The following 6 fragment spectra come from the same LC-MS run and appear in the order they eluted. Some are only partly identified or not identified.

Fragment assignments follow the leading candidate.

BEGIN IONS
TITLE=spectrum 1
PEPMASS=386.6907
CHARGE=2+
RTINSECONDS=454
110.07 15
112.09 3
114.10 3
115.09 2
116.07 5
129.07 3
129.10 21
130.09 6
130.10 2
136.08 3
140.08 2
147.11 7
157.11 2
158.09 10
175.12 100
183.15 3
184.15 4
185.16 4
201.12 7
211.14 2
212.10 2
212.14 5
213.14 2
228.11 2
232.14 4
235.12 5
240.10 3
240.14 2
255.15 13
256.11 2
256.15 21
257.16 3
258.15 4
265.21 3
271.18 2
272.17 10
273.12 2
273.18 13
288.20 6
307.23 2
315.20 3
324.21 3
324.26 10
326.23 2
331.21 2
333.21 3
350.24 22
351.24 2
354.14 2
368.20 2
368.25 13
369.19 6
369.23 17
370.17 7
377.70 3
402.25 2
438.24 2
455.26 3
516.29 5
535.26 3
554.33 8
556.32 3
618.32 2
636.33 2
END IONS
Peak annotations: no assignments
Peptide call: no reliable match

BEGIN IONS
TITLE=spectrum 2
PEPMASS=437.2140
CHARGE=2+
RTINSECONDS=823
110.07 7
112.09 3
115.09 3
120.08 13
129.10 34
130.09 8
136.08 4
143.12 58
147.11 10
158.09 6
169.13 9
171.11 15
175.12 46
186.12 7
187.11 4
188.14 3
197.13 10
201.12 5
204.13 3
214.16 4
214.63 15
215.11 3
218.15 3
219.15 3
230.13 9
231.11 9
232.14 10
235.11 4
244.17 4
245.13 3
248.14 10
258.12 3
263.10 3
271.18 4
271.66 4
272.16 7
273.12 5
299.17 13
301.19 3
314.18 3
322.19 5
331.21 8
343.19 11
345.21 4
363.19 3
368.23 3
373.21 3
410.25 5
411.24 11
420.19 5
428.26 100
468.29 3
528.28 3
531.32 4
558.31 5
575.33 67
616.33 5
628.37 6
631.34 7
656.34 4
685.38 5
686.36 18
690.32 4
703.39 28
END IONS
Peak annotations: no assignments
Peptide call: no peptide assigned

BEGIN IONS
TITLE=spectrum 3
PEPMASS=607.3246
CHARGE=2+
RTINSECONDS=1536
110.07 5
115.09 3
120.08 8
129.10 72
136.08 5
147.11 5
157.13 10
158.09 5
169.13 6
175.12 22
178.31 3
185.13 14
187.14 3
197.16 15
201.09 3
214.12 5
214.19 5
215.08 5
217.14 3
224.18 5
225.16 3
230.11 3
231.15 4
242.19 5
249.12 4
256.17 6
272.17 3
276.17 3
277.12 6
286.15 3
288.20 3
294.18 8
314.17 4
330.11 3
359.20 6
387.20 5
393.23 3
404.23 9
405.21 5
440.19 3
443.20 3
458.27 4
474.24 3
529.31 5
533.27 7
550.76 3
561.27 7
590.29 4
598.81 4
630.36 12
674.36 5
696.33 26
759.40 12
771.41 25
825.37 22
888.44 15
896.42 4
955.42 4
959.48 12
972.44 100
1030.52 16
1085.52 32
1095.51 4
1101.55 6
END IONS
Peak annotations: no assignments
Peptide call: unidentified
Several fragments fit a peptide of similar m/z: KIFEYETQR (2+), giving y1 175.12, b2 242.19, y3 404.23, y4 533.27, y5 696.33, y6 825.37, y7 972.44, y8 1085.52

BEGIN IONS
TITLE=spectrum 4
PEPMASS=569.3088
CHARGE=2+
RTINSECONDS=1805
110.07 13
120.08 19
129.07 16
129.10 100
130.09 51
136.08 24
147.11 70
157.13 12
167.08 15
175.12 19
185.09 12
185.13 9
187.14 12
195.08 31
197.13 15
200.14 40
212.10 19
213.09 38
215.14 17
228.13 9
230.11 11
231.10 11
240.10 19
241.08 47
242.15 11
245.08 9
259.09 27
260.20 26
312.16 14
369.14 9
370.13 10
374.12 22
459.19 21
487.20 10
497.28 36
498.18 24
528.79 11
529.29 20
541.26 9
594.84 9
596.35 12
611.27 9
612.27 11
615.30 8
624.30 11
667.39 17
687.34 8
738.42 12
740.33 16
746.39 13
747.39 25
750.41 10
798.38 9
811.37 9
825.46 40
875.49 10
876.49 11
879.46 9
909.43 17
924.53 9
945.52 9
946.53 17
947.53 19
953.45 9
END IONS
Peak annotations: no assignments
Peptide call: none found

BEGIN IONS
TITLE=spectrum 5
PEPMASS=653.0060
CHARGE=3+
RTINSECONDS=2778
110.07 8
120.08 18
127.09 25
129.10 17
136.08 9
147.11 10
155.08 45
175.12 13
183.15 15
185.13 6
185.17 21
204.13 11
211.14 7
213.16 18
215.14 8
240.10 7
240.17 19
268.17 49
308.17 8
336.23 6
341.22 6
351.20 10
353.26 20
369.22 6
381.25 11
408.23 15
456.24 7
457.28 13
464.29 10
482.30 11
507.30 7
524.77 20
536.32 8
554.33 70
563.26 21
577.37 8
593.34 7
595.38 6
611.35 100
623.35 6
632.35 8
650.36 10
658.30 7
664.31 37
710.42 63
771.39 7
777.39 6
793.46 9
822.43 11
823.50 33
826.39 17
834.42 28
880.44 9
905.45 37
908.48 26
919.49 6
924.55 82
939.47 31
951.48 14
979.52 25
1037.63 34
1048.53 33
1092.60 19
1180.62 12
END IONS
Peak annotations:
175.12,y1
563.26,y5
664.31,y6
777.39,y7
834.42,y8
905.45,y9
826.39,b8
939.47,b9
1180.62,b12
129.10,a2
110.07,Imm-H
Peptide call: GVMISHSNIIAGITGMAER
How sure: 90%

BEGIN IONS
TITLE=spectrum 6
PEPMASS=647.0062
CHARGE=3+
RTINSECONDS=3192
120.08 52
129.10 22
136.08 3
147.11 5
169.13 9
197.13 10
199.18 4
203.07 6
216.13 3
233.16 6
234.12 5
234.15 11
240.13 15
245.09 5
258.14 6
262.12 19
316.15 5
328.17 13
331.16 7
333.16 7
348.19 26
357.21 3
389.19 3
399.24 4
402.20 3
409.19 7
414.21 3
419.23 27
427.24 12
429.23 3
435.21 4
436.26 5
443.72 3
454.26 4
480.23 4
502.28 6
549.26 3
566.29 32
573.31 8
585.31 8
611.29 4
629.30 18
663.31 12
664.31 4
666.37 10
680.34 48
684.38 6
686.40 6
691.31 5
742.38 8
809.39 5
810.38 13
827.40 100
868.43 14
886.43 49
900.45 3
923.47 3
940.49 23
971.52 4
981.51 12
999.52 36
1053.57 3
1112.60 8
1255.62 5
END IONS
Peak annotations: no assignments
Peptide call: no reliable match

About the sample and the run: The sample originates from Homo sapiens. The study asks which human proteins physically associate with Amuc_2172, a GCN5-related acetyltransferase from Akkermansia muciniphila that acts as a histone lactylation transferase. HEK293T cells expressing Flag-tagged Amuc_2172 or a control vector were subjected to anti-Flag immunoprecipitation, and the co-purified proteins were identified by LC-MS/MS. Conditions of this sample: strain: HEK293T; material: cells; genotype: overexpression of Flag-tagged Amuc_2172; treatment: bait: Flag-Amuc_2172; extract: anti-Flag immunoprecipitation. The digesting enzyme was trypsin. Acquisition: HCD on Orbitrap Fusion Lumos.